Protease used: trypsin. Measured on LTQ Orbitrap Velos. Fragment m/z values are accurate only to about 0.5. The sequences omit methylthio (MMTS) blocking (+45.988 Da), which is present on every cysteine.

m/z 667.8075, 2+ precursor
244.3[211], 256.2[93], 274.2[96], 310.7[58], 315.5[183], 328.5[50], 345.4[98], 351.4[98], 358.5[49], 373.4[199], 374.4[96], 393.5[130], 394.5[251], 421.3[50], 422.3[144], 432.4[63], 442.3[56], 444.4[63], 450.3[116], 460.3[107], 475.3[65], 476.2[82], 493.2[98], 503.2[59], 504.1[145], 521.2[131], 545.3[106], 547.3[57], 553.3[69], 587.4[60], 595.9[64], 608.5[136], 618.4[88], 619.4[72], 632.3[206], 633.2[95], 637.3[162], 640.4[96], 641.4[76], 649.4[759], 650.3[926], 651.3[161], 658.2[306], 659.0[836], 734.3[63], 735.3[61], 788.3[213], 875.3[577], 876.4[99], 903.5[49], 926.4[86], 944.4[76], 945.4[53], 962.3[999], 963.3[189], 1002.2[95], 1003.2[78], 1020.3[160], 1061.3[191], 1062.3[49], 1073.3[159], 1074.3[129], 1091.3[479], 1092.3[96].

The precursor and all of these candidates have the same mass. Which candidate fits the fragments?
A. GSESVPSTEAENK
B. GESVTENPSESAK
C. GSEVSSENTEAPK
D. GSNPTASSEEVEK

C: GSEVSSENTEAPK.

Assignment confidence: confident
Fragment assignments:
y9 962.3
parent-H2O²⁺ 659.0
y8 875.3
b11 1091.3
y7 788.3
y2 244.3
y10 1061.3
y9 M+1 963.3
b10 1020.3
b11-H2O 1073.3
b5 460.3
y5 545.3
y8 M+1 876.4
b3 274.2
b11 M+1 1092.3
b10-H2O 1002.2
y9-H2O 944.4
y11²⁺ 595.9
b6 547.3
y10 M+1 1062.3